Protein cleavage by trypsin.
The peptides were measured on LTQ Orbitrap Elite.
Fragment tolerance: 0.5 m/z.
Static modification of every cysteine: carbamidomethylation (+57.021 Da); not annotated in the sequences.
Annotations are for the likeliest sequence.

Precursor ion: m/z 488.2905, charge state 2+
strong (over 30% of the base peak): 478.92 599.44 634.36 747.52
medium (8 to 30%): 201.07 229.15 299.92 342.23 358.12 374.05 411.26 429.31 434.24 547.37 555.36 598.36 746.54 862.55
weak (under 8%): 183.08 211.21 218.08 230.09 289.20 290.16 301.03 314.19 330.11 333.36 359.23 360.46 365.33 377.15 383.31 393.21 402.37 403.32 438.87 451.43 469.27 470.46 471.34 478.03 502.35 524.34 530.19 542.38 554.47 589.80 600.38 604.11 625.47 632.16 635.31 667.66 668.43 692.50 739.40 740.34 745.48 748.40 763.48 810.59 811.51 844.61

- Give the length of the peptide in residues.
  Residue count: 9.

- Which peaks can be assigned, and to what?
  {"201.07": "a2", "211.21": "b2-H2O", "229.15": "b2", "314.19": "a3", "333.36": "y3", "342.23": "b3", "411.26": "b4-H2O", "429.31": "b4", "434.24": "y4", "478.92": "prec-H2O^2", "524.34": "b5-H2O", "542.38": "b5", "547.37": "y5", "625.47": "b6-H2O", "634.36": "y6", "635.31": "y6 M+1", "747.52": "y7", "748.40": "y7 M+1", "862.55": "y8"}

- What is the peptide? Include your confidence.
  - LDISLTSVK (confidence 99%)

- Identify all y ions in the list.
  y3, y4, y5, y6, y7 and y8.

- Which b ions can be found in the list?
  b2, b3, b4 and b5.

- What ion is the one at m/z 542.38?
  m/z 542.38 is due to b5, that is, the first 5 residues (LDISL), charge 1+.